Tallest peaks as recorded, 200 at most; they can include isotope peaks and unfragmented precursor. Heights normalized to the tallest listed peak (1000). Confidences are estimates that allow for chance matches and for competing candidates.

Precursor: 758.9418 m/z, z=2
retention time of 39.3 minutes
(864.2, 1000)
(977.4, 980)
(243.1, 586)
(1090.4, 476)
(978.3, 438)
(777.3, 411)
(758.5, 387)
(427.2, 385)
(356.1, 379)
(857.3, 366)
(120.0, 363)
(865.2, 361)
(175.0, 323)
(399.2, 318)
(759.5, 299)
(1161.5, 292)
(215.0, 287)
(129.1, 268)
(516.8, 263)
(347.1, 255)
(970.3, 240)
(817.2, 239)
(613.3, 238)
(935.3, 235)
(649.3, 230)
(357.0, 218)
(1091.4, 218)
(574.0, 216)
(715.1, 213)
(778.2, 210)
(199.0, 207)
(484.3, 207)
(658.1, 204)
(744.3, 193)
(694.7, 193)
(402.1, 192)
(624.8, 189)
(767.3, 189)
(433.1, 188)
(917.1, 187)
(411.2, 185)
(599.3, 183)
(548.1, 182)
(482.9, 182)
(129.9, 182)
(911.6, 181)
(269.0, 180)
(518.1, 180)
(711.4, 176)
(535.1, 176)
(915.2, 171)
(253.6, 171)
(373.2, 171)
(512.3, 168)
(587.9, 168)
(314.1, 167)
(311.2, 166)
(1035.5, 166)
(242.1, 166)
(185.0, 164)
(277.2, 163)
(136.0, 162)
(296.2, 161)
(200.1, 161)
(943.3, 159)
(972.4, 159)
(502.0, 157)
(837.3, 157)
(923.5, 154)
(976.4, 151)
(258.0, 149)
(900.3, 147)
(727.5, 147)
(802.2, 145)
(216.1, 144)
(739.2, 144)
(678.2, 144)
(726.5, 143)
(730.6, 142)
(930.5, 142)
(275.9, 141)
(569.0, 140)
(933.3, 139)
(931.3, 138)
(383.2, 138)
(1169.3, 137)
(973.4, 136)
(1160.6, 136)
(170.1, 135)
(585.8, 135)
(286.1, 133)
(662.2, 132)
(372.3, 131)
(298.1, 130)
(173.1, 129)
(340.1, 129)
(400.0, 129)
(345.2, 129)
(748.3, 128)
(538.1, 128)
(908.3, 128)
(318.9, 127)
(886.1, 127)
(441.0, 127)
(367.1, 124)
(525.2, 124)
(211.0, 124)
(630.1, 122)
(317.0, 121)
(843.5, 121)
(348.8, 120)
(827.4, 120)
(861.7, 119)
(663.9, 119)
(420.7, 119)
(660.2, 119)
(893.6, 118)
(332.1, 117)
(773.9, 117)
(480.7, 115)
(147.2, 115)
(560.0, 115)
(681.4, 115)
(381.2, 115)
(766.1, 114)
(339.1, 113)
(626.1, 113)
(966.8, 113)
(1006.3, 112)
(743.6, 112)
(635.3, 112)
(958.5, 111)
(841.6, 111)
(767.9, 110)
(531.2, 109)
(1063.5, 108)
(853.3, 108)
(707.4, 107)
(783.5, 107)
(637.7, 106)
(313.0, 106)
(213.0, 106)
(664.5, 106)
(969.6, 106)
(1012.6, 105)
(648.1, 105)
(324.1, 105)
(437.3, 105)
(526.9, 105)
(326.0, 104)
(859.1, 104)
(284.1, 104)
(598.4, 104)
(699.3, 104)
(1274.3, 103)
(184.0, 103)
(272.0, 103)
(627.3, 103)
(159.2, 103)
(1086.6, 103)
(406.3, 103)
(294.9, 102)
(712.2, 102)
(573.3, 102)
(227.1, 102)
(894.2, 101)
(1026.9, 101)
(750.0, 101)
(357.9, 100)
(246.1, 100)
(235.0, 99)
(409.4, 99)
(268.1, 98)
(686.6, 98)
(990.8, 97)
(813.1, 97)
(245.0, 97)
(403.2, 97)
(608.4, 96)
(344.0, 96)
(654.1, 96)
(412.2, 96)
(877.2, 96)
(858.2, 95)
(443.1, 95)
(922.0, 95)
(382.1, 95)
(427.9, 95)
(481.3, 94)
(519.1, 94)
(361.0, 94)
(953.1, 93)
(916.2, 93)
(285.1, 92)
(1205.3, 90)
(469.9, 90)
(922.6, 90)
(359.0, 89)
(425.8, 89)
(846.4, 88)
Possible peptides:
- LELAILSFLDQVR	99%
Mods: none
Monoisotopic mass: 1515.8661 Da
Precursor mass error: +2.0 ppm
Matched intensity: 23%
Bond coverage: 9 of 12
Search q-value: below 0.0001
Protein: Ran-binding protein 16 (Ranbp16, Q9GQN0)
Position in protein: 542-554
Species: Drosophila melanogaster
Neutral mass: 1515.869 Da
Ions assigned: y7 = 864.2, y8 = 977.4, b2 = 243.1, y9 = 1090.4, y8 13C = 978.3, y6 = 777.3, b4 = 427.2, b3 = 356.1, imm. F = 120.0, y7 13C = 865.2, y1 = 175.0, a4 = 399.2, y10 = 1161.5, a2 = 215.0, y9 13C = 1091.4, y6 13C = 778.2, y3 = 402.1, y5 = 630.1, precursor-H2O^2 = 750.0

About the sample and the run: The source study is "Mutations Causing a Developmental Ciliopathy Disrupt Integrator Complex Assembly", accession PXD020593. The study covers Drosophila melanogaster and Homo sapiens. Experimental condition: strain: S2. Enzyme: trypsin. Note that the instrument was Orbitrap Fusion. Low-resolution MS/MS; allow 0.5 m/z on fragment masses.